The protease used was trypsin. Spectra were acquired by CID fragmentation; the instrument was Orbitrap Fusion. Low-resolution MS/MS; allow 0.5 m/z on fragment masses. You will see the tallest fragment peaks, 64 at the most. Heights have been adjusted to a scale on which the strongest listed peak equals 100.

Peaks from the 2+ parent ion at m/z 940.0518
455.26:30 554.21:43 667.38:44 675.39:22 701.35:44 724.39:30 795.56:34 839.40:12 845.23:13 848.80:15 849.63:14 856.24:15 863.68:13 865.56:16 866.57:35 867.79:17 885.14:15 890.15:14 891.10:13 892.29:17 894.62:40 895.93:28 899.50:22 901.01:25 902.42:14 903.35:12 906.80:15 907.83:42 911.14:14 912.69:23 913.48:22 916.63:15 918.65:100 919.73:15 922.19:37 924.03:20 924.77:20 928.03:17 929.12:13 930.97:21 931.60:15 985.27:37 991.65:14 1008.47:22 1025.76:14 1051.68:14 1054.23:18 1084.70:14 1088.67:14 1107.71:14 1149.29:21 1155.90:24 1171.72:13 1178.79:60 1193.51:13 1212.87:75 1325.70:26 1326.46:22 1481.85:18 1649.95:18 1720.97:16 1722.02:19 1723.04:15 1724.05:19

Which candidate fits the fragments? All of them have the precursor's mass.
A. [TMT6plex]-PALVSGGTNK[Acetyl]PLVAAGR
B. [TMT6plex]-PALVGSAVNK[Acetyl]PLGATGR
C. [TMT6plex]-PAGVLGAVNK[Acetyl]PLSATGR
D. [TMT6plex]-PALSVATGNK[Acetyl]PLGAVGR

[TMT6plex]-PAGVLGAVNK[Acetyl]PLSATGR, labeled C. Matched b and y ions per candidate: 2 for A, 5 for B, 15 for C and 2 for D.

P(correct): 99%
Fragment annotation: y(12) at 1212.87, b(10) at 1178.79, b(5) at 667.38, y(7) at 701.35, b(4) at 554.21, b(8) at 894.62, y(9) at 985.27, b(7) at 795.56, b(3) at 455.26, b(6) at 724.39, y(13) at 1325.70, b(9) at 1008.47, parent-H2O^2 at 930.97, y(15) at 1481.85, y(10) at 1084.70, b(9)-NH3 at 991.65